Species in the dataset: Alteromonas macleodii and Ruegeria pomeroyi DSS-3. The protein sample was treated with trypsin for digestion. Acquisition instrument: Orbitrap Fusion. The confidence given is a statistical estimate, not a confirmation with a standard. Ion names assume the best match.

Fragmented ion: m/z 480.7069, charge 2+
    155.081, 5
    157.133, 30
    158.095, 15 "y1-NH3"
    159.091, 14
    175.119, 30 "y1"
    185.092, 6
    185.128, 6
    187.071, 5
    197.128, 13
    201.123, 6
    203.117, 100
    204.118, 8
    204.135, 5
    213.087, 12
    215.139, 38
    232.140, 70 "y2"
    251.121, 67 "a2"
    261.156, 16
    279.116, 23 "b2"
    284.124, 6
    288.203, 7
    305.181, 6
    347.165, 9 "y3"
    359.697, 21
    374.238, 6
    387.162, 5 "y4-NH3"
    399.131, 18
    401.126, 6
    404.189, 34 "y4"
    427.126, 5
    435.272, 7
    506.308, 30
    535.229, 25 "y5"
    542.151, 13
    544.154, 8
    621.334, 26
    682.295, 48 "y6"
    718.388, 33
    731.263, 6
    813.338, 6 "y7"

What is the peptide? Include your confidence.
FMFMGN(+0.98)GR (0.99)